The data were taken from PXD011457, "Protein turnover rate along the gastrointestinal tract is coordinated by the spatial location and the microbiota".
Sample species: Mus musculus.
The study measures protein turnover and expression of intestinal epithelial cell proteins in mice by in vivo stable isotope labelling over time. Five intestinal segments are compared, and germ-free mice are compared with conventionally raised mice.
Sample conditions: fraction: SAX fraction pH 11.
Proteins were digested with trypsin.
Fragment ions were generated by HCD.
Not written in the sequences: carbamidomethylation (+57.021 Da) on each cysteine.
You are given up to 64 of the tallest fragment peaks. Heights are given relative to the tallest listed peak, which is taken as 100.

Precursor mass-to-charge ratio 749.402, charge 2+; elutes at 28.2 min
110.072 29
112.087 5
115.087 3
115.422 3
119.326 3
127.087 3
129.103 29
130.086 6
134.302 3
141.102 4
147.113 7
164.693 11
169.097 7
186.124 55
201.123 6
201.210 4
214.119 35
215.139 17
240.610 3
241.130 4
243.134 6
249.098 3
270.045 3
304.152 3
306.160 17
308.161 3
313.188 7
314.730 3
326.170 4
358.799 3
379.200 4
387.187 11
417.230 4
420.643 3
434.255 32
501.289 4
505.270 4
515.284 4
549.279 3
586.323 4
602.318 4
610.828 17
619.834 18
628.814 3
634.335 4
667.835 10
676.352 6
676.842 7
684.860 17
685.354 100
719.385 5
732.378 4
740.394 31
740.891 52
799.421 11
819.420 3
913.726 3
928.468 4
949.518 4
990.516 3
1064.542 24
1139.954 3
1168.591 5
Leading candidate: NVVTREHLDRMK
Estimated confidence: 0.99
Not ruled out: none found
PTMs: none | Share of listed intensity explained: 56% | Bond coverage: 8 of 11 | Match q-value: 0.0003 | Order taken from the database: N1-V2, T4-R5, H7-L8
Ion assignments:
110.072 29 imm. H
112.087 5 imm. R-NH3
115.087 3 ?
115.422 3 ?
119.326 3 ?
127.087 3 ?
129.103 29 y1-H2O
130.086 6 y1-NH3
134.302 3 ?
141.102 4 ?
147.113 7 y1
164.693 11 ?
169.097 7 ?
186.124 55 a2
201.123 6 VT internal
201.210 4 ?
214.119 35 b2
215.139 17 ?
240.610 3 ?
241.130 4 ?
243.134 6 ?
249.098 3 ?
270.045 3 ?
304.152 3 ?
306.160 17 ?
308.161 3 ?
313.188 7 b3
314.730 3 ?
326.170 4 ?
358.799 3 ?
379.200 4 ?
387.187 11 ?
417.230 4 y3-NH3
420.643 3 ?
434.255 32 y3
501.289 4 ?
505.270 4 ?
515.284 4 ?
549.279 3 y4
586.323 4 ?
602.318 4 b10-NH3^2+
610.828 17 b10^2+
619.834 18 ?
628.814 3 ?
634.335 4 y10-NH3^2+
667.835 10 b11-NH3^2+
676.352 6 b11^2+
676.842 7 ?
684.860 17 ?
685.354 100 ?
719.385 5 ?
732.378 4 ?
740.394 31 precursor-H2O^2+
740.891 52 precursor-NH3^2+
799.421 11 y6
819.420 3 b7-NH3
913.726 3 ?
928.468 4 y7
949.518 4 b8
990.516 3 ?
1064.542 24 b9
1139.954 3 ?
1168.591 5 y9-NH3